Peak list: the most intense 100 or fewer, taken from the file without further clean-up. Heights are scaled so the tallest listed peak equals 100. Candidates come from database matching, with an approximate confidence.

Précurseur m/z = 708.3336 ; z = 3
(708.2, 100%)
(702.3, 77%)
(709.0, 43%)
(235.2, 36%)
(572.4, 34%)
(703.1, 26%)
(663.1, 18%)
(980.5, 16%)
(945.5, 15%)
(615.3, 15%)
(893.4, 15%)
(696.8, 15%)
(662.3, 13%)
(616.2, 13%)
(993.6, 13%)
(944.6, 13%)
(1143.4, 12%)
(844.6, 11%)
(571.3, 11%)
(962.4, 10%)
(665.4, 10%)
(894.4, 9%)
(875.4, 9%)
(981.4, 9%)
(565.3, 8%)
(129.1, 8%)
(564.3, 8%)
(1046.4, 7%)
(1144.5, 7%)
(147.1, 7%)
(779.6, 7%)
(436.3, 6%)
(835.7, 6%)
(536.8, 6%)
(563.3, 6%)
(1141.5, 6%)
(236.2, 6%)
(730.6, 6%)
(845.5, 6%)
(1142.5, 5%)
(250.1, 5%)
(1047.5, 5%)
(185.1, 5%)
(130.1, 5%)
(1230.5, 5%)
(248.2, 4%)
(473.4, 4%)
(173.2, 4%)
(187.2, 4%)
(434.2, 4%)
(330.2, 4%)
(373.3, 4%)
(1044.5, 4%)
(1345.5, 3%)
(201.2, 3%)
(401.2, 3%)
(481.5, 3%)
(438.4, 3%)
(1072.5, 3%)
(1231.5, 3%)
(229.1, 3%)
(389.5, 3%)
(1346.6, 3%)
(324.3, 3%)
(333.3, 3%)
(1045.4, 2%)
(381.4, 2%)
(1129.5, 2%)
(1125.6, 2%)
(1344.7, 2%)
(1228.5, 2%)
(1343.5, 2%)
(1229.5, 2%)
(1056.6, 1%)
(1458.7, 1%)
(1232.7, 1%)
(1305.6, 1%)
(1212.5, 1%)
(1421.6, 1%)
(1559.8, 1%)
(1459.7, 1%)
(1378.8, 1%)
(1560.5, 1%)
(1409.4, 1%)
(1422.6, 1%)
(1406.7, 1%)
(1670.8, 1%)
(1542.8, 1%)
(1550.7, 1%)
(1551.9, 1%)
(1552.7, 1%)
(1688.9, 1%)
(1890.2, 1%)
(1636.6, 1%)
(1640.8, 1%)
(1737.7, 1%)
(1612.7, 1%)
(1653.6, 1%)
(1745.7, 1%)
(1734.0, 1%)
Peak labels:
* 129.1 = y1-18
* 147.1 = y1
* 235.2 = b2
* 250.1 = y2
* 333.3 = b6^2
* 401.2 = y6^2
* 436.3 = y3
* 473.4 = y8^2
* 564.3 = b5
* 565.3 = y4
* 572.4 = y10^2
* 662.3 = b13^2
* 665.4 = b6
* 702.3 = prec-18^3
* 730.6 = b14^2
* 844.6 = b16^2
* 875.4 = b8-18
* 893.4 = b8
* 894.4 = b8 M+1
* 945.5 = y8
* 962.4 = b9-18
* 980.5 = b9
* 981.4 = b9 M+1
* 993.6 = y18^2
* 1046.4 = y9
* 1047.5 = y9 M+1
* 1125.6 = y10-18
* 1143.4 = y10
* 1144.5 = y10 M+1
* 1230.5 = y11
* 1231.5 = y11 M+1
* 1345.5 = y12
* 1346.6 = y12 M+1
* 1458.7 = y13
* 1459.7 = b14
* 1559.8 = y14
* 1688.9 = y15
Matches: {"HPSIETLDSPTGSHVEWCK": "high"}
Mods: none; Elemental formula: C92H139N25O31S; Theoretical neutral mass: 2121.9790 Da; Share of listed intensity explained: 50%; Cleavages seen: 16 of 18; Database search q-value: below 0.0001; Organism: Mus musculus; Order taken from the database: S3-I4, G12-S13

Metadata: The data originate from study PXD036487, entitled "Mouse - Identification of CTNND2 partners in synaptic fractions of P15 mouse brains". Source species: Mus musculus. The peptides result from digestion with trypsin. The spectra come from Orbitrap Fusion, and fragmentation was by HCD. Fragment masses are of low resolution, good to about 0.5 m/z.